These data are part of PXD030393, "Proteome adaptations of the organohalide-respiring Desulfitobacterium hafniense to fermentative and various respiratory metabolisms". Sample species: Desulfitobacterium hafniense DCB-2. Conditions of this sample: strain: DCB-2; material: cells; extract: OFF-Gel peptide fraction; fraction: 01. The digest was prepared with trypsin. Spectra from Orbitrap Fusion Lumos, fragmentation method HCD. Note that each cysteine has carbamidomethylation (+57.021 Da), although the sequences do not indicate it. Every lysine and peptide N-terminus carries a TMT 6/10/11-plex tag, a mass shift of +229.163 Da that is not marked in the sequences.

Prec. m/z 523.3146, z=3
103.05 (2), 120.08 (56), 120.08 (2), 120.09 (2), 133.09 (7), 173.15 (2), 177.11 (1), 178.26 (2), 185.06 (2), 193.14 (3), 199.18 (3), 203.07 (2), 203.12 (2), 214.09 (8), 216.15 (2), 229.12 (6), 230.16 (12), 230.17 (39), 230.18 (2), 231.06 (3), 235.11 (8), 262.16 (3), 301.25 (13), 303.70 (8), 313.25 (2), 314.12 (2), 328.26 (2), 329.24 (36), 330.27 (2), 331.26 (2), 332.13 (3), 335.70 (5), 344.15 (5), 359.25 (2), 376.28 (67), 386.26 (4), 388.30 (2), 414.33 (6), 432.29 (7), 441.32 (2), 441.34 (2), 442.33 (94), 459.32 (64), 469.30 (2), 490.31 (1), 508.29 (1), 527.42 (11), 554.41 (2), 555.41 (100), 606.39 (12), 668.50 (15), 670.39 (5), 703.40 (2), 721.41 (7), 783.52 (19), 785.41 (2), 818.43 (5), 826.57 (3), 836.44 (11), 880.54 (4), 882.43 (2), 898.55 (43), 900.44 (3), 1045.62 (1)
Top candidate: VLIIDDFM[Oxidation]K (firm)
PTMs: oxidation on M8
Elemental formula: C67[13C]8H124N12[15N]2O19S
Precursor error: +7.8 ppm
Explained intensity: 88%
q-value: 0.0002
From protein: Purine operon repressor, PurR (Dhaf_0089, B8FY53)
Residues: 200-208
Neutral mass: 1566.922 Da
Residues the ladder does not order: none
Identified fragments:
120.08: F immonium
203.07: internal-DD-CO
229.12: internal-ID
230.16: y2-CH4SO++
230.17: intact tag
231.06: internal-DD
262.16: y2++
301.25: a1
303.70: y3-CH4SO++
329.24: b1
335.70: y3++
344.15: internal-IDD
359.25: y1-NH3
376.28: y1
414.33: a2
442.33: b2
459.32: y2-CH4SO
527.42: a3
555.41: b3
606.39: y3-CH4SO
668.50: b4
670.39: y3
721.41: y4-CH4SO
783.52: b5
785.41: y4
836.44: y5-CH4SO
880.54: b6-H2O
882.43: y5-H2O
898.55: b6
900.44: y5
1045.62: b7